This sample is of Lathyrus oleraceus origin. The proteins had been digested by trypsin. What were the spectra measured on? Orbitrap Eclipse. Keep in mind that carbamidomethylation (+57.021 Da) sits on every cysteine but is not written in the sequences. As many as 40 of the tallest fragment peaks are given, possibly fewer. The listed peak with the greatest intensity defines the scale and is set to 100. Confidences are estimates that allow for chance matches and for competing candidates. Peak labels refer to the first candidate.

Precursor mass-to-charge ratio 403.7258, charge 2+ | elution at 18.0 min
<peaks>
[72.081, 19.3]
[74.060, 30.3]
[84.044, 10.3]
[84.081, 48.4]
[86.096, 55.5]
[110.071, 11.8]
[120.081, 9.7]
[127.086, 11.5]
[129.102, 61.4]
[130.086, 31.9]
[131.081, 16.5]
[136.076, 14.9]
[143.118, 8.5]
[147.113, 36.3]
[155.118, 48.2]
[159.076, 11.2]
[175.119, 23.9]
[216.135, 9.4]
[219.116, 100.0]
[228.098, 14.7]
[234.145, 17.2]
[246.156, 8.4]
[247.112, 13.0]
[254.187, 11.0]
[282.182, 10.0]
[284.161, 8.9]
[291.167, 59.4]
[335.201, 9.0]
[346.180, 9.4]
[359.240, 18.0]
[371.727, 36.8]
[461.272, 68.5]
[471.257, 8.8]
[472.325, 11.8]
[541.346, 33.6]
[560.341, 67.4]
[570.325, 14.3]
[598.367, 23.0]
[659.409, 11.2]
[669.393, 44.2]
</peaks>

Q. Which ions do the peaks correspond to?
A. y1 +K (147.113) | y2 +S (234.145) | y3 +G (291.167) | y5 +GI (461.272) | y6 +V (560.341) | y7 +V (659.409) | b2 +M[Oxidation]V (247.112) | b3 +V (346.180) | y1-H2O (129.102) | y1-NH3 (130.086) | y2-H2O (216.135) | b3-CH4SO (282.182) | a2 (219.116) | parent-CH4SO++ (371.727) | immonium V (72.081) | immonium K-NH3 (84.081) | immonium L/I (86.096)

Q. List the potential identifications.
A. M[Oxidation]VVGIGSK (very high, 99%)

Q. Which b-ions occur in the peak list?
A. b2 and b3.

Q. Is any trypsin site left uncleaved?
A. No.

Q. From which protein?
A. Mitochondrial adenine nucleotide transporter BTL1 (KIW84_076869, A0A9D5A422, Pisum sativum), residues 84 to 91.

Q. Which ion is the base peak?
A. m/z 219.116 represents a2, namely the first 2 residues (MV), charge 1+, minus CO.